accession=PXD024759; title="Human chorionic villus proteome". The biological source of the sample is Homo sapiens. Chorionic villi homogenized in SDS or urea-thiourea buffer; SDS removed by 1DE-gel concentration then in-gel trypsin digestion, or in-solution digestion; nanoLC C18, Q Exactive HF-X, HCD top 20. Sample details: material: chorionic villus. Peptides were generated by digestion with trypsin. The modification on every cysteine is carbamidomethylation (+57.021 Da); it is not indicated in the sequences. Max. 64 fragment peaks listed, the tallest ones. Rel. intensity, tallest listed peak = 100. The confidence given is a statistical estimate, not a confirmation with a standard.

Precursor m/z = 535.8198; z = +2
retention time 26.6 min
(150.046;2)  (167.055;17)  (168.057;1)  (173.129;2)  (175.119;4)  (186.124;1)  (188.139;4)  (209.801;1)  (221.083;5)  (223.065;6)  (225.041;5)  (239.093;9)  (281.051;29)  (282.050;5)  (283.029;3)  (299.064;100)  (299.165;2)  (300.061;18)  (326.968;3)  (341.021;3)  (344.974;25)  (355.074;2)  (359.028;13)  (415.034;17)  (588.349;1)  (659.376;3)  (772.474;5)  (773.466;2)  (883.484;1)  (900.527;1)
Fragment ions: 175.119 y1+ +R | 659.376 y5+ | 900.527 y8+ +AAV | 883.484 y8-NH3+
Proposed sequence: GLAAVLENKR - 90%
PTMs: none; Error: +0.6 ppm; Intensity explained: 3%; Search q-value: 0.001